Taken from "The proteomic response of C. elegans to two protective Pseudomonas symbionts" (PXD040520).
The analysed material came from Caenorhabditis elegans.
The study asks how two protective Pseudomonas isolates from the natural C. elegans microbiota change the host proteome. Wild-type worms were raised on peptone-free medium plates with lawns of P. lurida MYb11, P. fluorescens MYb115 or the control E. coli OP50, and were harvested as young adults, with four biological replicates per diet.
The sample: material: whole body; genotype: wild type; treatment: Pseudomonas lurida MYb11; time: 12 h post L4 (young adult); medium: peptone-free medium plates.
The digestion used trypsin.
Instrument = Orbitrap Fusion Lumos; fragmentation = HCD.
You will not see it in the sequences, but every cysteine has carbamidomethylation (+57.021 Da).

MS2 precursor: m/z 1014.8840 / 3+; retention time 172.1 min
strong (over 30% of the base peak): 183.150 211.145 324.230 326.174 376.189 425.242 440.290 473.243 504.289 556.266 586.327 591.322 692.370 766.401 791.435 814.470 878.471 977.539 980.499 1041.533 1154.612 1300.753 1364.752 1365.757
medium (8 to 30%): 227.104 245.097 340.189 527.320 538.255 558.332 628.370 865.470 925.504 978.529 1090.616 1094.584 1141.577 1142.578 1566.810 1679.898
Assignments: 504.289 y4+, 591.322 y5+ +S, 692.370 y6+ +T, 791.435 y7+ +V, 878.471 y8+ +S, 1041.533 y9+ +Y, 1154.612 y10+ +L, 1364.752 y12+ +PI, 376.189 b3+ +LFD, 473.243 b4+ +P, 586.327 b5+ +I, 925.504 b8+ +PEI, 1141.577 b10+ +TD, 440.290 y4-CH4SO+, 527.320 y5-CH4SO+, 628.370 y6-CH4SO+, 814.470 y8-CH4SO+, 977.539 y9-CH4SO+, 1090.616 y10-CH4SO+, 1300.753 y12-CH4SO+, 558.332 a5+, 324.230 int LPI, 326.174 int DPI, 340.189 int IPE, 425.242 int DPLV, 556.266 int PEITD, 1142.578 b10+ isotope, 1365.757 y12+ isotope
Match: LFDPIPEITDPLVDLPILYSVTSPM[Oxidation]IK
Confidence: 99%
Theoretical neutral mass: 3041.6287 Da | Intensity explained: 74% | Cleavages seen: 13 of 26